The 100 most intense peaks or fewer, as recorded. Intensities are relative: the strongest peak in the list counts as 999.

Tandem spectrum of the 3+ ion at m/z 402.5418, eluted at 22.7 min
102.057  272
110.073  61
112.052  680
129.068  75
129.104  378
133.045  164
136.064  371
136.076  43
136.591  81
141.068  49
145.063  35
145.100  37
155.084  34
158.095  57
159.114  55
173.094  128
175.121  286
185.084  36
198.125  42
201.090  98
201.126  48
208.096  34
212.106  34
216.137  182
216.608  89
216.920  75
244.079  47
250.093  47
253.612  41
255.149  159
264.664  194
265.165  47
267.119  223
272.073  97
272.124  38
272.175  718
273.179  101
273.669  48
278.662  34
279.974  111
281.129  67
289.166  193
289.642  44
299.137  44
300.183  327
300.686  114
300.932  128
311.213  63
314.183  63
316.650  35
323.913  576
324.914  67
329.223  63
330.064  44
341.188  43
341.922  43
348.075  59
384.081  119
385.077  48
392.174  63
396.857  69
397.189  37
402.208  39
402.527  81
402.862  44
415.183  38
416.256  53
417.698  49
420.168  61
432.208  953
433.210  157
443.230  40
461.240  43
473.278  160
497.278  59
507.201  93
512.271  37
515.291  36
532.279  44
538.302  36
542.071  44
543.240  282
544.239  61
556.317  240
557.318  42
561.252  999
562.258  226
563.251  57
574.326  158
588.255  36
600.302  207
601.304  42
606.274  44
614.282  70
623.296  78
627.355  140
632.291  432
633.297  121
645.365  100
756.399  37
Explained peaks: 102.057 [immonium E], 133.045 [immonium C(cam)], 136.591 [y2++], 145.063 [int. SG], 145.100 [int. TA-CO], 155.084 [int. TA-H2O], 158.095 [y1-NH3+], 173.094 [int. TA], 175.121 [y1+], 198.125 [b2-H2O+], 201.090 [int. AE], 201.126 [int. IS], 208.096 [y3-NH3++], 216.137 [b2+], 216.608 [y3++], 255.149 [y2-NH3+], 272.124 [y4-H2O++], 272.175 [y2+], 273.179 [y2+ iso1], 278.662 [b6-H2O++], 281.129 [y4++], 311.213 [b3-H2O+], 314.183 [b7-H2O++], 316.650 [y5++], 329.223 [b3+], 415.183 [y3-NH3+], 416.256 [b4+], 432.208 [y3+], 433.210 [y3+ iso1], 473.278 [b5+], 543.240 [y4-H2O+], 544.239 [y4-H2O+ iso1], 556.317 [b6-H2O+], 557.318 [b6-H2O+ iso1], 561.252 [y4+], 562.258 [y4+ iso1], 574.326 [b6+], 614.282 [y5-H2O+], 627.355 [b7-H2O+], 632.291 [y5+], 633.297 [y5+ iso1], 645.365 [b7+], 756.399 [b8-H2O+]
Sequences that fit: {"SKISGTAEC(cam)PR": "secure"}
Molecular formula: C48H84N16O18S | Cleavages seen: 9 of 10 | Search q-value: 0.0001 | Neutral mass: 1204.604 Da | Order taken from the database: S1-K2

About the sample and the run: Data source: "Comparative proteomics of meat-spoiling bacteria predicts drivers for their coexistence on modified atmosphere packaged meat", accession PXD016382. Sample conditions: material: bacterial cells; medium: meat simulation medium; time: exponential growth phase. enzyme=trypsin. The instrument was Q Exactive HF-X, and the fragmentation method was HCD.